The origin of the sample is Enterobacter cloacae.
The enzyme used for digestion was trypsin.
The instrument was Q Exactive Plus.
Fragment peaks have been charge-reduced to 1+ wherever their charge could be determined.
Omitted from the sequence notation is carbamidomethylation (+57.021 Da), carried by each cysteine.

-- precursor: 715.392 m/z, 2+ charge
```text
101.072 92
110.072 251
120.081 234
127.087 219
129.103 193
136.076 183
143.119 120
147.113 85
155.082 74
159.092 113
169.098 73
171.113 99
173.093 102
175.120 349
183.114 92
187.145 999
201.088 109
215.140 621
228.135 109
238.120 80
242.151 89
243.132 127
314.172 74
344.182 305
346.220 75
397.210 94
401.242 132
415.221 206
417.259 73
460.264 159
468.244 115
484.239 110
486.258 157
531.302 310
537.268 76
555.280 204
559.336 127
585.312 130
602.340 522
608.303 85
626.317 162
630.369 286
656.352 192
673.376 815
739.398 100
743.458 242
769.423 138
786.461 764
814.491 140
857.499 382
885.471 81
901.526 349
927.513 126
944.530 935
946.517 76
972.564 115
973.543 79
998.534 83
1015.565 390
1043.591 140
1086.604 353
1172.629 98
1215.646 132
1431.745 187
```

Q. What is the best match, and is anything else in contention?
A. {"TLEAASALAAANK[Carbamyl]R": "probable, 90%"}

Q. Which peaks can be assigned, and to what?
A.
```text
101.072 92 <none>
110.072 251 <none>
120.081 234 <none>
127.087 219 <none>
129.103 193 <none>
136.076 183 <none>
143.119 120 <none>
147.113 85 <none>
155.082 74 <none>
159.092 113 <none>
169.098 73 <none>
171.113 99 <none>
173.093 102 <int(EA-28)>
175.120 349 <y1>
183.114 92 <none>
187.145 999 <a2>
201.088 109 <int(EA)>
215.140 621 <b2>
228.135 109 <none>
238.120 80 <none>
242.151 89 <none>
243.132 127 <int(LE)>
314.172 74 <int(LEA)>
344.182 305 <b3>
346.220 75 <y2>
397.210 94 <b4-18>
401.242 132 <none>
415.221 206 <b4>
417.259 73 <none>
460.264 159 <y3>
468.244 115 <b5-18>
484.239 110 <none>
486.258 157 <b5>
531.302 310 <y4>
537.268 76 <none>
555.280 204 <b6-18>
559.336 127 <none>
585.312 130 <y5-17>
602.340 522 <y5>
608.303 85 <none>
626.317 162 <b7-18>
630.369 286 <none>
656.352 192 <y6-17>
673.376 815 <y6>
739.398 100 <b8-18>
743.458 242 <none>
769.423 138 <none>
786.461 764 <y7>
814.491 140 <none>
857.499 382 <y8>
885.471 81 <none>
901.526 349 <none>
927.513 126 <y9-17>
944.530 935 <y9>
946.517 76 <none>
972.564 115 <none>
973.543 79 <none>
998.534 83 <y10-17>
1015.565 390 <y10>
1043.591 140 <none>
1086.604 353 <y11>
1172.629 98 <none>
1215.646 132 <y12>
1431.745 187 <none>
```

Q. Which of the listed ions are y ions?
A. y1, y2, y3, y4, y5, y6, y7, y8, y9, y10, y11 and y12.

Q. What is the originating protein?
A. Glycine--tRNA ligase beta subunit (glyS, A0AB37VI91), residues 572 to 585.

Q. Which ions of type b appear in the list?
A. b2, b3, b4 and b5.